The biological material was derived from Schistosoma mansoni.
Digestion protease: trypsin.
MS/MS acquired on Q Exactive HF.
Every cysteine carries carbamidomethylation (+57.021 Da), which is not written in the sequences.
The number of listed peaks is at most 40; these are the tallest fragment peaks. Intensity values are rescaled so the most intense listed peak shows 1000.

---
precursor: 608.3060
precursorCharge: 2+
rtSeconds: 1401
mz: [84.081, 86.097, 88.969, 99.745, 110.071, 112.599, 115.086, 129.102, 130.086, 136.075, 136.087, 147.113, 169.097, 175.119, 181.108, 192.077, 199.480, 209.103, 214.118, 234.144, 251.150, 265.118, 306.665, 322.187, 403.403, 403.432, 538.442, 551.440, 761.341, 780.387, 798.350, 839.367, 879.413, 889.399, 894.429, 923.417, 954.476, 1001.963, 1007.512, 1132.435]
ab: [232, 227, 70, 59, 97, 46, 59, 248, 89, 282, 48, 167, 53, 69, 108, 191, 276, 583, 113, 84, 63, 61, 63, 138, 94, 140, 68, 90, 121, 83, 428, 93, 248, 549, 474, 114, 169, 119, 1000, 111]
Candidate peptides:
* AHLNNPEIASK and a sodium ion in place of a proton (+21.982 Da), position not fixed by the fragments [fairly confident, 90%]
From protein: Stress-induced-phosphoprotein 1 (G4VPU9)
Measured neutral mass: 1214.597 Da
Assignments: imm K-NH3 (84.081), imm L/I (86.097), imm H (110.071), y1-H2O (129.102), y1-NH3 (130.086), y1 (147.113), a2 (181.108), b2 (209.103), y2 (234.144), internal-HL (251.150), internal-E[+21.9819]I (265.118), b3 (322.187), y7 (780.387), b7 (798.350), y8 (894.429), y9 (1007.512)